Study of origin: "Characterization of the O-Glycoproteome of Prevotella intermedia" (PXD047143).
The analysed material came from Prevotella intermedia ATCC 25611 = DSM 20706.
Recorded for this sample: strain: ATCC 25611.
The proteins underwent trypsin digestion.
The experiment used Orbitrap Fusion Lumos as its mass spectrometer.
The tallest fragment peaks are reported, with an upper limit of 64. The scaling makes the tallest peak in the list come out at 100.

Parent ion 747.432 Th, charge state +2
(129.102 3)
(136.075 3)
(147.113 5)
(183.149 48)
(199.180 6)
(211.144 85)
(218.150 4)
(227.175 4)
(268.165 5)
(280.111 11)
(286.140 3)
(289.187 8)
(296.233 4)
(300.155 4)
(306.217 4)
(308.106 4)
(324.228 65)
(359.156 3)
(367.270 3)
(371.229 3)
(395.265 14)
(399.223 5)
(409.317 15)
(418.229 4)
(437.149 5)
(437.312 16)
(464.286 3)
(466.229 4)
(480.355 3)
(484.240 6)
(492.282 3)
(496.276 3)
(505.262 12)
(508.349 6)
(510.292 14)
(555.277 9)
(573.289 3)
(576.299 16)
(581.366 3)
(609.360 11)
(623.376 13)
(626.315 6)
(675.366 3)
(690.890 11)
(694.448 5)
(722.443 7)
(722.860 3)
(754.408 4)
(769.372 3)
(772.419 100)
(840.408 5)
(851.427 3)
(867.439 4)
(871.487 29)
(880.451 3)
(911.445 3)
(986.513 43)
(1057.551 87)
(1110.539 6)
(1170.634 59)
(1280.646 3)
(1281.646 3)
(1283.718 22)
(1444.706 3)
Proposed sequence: LPIIADVPVASEAAK (confidence 0.99)
PTMs: none
Monoisotopic mass: 1492.8501 Da
Matched intensity: 89%
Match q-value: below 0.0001
Neutral mass: 1492.849 Da
Residues the ladder does not order: none
Peak labels: y1 at 147.113; y2 at 218.150; y3 at 289.187; y4 at 418.229; y5 at 505.262; y6 at 576.299; y7 at 675.366; y8 at 772.419; y9 at 871.487; y10 at 986.513; y11 at 1057.551; y12 at 1170.634; y13 at 1283.718; y14^2 at 690.890; b2 at 211.144; b3 at 324.228; b4 at 437.312; b5 at 508.349; b6 at 623.376; b7 at 722.443; y1-H2O at 129.102; y8-H2O at 754.408; b3-H2O at 306.217; a2 at 183.149; a3 at 296.233; a4 at 409.317; a5 at 480.355; a7 at 694.448; internal-II-CO at 199.180; internal-II at 227.175; internal-PVA at 268.165; internal-ADV at 286.140; internal-IAD at 300.155; internal-ASEA at 359.156; internal-PIIA at 395.265; internal-IADV at 399.223; internal-PVASE at 484.240; internal-PIIAD at 510.292; internal-PVASEA at 555.277; internal-PIIADV at 609.360